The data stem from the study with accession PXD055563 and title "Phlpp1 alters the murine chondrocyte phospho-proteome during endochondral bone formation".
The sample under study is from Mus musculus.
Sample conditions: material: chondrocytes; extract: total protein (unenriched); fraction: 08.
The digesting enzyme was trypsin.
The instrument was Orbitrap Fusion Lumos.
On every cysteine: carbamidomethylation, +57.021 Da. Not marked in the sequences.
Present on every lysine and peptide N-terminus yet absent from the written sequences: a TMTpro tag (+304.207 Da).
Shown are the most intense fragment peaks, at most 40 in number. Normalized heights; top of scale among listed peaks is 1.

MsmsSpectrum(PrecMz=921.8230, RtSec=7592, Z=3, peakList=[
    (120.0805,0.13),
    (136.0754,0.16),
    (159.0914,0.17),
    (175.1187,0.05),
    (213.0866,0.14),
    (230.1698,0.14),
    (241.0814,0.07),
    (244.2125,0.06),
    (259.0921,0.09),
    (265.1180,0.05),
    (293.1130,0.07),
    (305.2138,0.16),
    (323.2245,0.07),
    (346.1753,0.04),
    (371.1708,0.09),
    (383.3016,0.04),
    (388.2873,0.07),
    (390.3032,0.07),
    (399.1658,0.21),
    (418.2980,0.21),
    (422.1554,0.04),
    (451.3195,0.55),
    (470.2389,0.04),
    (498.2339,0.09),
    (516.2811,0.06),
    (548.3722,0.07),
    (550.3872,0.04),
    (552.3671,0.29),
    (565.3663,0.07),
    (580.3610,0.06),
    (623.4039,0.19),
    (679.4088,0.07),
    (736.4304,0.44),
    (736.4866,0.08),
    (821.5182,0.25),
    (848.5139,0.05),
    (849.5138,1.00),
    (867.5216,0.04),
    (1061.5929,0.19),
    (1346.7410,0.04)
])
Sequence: IFNGIPDWVYEEEMLATK [near certain]
Mods: only the fixed ones
Share of listed intensity explained: 85%
Bond coverage: 12 of 17
Organism: Mus musculus
Observed mass: 2762.447 Da
Order not fixed by the main ion series: P6-D7, W8-V9, Y10-E13
Assignments: immonium F 120.0805; immonium Y 136.0754; immonium W 159.0914; internal-PD 213.0866; internal-EE-H2O 241.0814; internal-EE 259.0921; internal-YE-CO 265.1180; internal-YE 293.1130; cleaved tag 305.2138; a1 390.3032; internal-PDW 399.1658; b1 418.2980; internal-YEE 422.1554; y1 451.3195; internal-PDWV 498.2339; y2 552.3671; b2 565.3663; y3 623.4039; b3 679.4088; b4 736.4304; y4 736.4866; a5 821.5182; b5 849.5138; y5 867.5216; b7 1061.5929; b9 1346.7410